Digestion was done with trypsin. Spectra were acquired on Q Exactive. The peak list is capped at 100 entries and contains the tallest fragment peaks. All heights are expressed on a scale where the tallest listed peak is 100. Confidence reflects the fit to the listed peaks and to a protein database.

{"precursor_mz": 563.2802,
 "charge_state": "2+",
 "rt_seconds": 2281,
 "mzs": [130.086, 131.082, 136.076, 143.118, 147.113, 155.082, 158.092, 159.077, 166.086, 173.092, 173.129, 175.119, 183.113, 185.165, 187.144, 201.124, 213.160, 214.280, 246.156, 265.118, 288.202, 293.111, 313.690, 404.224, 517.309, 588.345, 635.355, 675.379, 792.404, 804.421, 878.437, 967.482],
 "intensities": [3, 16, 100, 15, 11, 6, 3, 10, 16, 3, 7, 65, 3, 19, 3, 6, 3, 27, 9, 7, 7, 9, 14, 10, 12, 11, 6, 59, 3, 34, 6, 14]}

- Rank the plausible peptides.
    SAYESALASAR - firm, 99%

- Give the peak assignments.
  * 131.082 = a2
* 136.076 = imm Y
* 158.092 = y1-17
* 159.077 = b2
* 175.119 = y1
* 246.156 = y2
* 265.118 = internal-YE-28
* 293.111 = internal-YE
* 404.224 = y4
* 517.309 = y5
* 588.345 = y6
* 675.379 = y7
* 804.421 = y8
* 967.482 = y9

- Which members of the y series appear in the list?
  y1, y2, y4, y5, y6, y7, y8 and y9.